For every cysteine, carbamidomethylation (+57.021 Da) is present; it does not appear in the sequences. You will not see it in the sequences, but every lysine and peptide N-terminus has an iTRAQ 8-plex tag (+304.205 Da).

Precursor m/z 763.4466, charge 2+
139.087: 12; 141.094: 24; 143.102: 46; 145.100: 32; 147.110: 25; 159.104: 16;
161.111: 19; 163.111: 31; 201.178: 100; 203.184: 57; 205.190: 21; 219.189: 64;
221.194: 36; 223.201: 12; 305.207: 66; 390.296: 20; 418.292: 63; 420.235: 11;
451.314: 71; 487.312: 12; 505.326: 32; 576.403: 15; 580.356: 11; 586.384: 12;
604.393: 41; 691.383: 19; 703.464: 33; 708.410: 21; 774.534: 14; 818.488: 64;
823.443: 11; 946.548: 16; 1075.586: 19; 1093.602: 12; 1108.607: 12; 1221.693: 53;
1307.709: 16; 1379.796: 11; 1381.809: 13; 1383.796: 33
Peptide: LSVVDQEK (99%)
Mods: only the fixed ones
Chemical formula: C53[13C]14H116N16[15N]2O21
Calculated mass: 1524.8973 Da
Cleavages seen: 7 of 7
Order taken from the database: none
Fragment assignments:
139.087: 12 <?>; 141.094: 24 <?>; 143.102: 46 <?>; 145.100: 32 <?>; 147.110: 25 <?>; 159.104: 16 <?>;
161.111: 19 <?>; 163.111: 31 <?>; 201.178: 100 <?>; 203.184: 57 <?>; 205.190: 21 <?>; 219.189: 64 <?>;
221.194: 36 <?>; 223.201: 12 <?>; 305.207: 66 <?>; 390.296: 20 <a1>; 418.292: 63 <b1>; 420.235: 11 <?>;
451.314: 71 <y1>; 487.312: 12 <b2-18>; 505.326: 32 <b2>; 576.403: 15 <a3>; 580.356: 11 <y2>; 586.384: 12 <b3-18>;
604.393: 41 <b3>; 691.383: 19 <y3-17>; 703.464: 33 <b4>; 708.410: 21 <y3>; 774.534: 14 <?>; 818.488: 64 <b5>;
823.443: 11 <y4>; 946.548: 16 <b6>; 1075.586: 19 <b7>; 1093.602: 12 <?>; 1108.607: 12 <y7>; 1221.693: 53 <?>;
1307.709: 16 <?>; 1379.796: 11 <?>; 1381.809: 13 <?>; 1383.796: 33 <?>

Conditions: The sample originates from Sus scrofa domesticus. Experimental condition: run type: fraction series; strain: Duroc x Landrace x Large White crossbred; material: longissimus dorsi skeletal muscle; multiplexed diets: control (1.31% lysine), lysine deficiency (0.83% lysine), lysine rescue, pooled reference; fraction: 8. Peptides were produced with trypsin as the protease. Peptides were fragmented with HCD and the spectra were recorded on Orbitrap Fusion.